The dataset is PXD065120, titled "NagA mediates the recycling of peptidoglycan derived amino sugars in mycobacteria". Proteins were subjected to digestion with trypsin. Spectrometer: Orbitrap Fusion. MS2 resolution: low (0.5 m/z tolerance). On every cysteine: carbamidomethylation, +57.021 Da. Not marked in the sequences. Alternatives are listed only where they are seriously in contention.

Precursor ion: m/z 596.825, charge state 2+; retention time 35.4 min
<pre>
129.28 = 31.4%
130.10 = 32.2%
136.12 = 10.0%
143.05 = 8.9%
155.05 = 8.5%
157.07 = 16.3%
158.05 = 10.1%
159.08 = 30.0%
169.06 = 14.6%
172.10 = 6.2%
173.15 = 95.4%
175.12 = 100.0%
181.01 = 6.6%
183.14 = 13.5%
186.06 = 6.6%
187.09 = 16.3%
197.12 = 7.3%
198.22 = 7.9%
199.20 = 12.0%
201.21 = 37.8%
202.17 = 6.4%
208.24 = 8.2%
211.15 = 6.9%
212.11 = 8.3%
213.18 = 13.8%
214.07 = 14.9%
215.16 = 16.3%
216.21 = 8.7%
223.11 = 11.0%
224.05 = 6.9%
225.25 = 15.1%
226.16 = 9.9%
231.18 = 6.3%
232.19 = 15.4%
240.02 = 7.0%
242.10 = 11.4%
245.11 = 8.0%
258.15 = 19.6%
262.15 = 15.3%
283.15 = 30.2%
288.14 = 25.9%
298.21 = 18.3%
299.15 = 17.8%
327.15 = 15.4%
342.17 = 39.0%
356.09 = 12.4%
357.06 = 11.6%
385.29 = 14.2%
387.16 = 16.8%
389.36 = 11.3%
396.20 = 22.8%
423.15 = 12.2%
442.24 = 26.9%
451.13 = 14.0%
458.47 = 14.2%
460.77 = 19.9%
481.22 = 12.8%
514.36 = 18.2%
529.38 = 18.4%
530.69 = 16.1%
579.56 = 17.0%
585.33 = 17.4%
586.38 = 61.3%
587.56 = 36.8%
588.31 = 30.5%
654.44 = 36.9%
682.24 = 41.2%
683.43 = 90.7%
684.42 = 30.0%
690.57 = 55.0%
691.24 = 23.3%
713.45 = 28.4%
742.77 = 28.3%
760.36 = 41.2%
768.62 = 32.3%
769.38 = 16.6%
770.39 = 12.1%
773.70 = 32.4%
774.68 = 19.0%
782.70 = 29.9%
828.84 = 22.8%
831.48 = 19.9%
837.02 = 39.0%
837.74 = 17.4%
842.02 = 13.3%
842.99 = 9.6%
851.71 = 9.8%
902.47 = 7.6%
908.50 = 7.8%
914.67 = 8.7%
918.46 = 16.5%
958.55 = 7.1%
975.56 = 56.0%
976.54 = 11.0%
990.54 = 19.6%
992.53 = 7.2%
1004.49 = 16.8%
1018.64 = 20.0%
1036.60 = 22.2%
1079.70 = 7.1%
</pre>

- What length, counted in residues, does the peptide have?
  The peptide is 11 residues long.

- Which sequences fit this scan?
  * SLGSAGLRFER 99%

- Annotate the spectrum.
  173.15  a2
175.12  y1
183.14  b2-H2O
201.21  b2
240.02  b3-H2O
258.15  b3
327.15  b4-H2O
389.36  y6²⁺
451.13  y3
586.38  b7
588.31  parent-H2O²⁺
992.53  y9
1018.64  b10

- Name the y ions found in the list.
  y1, y3, y6 and y9.

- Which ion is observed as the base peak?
  The peak at m/z 175.12 comes from y1, that is, the last residue (R), charge 1+.

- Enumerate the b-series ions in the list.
  b2, b3, b7 and b10.

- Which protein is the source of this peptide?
  Cys/Met metabolism pyridoxal-phosphate-dependent enzyme (MSMEI_2334, I7FZX1), residues 242 to 252.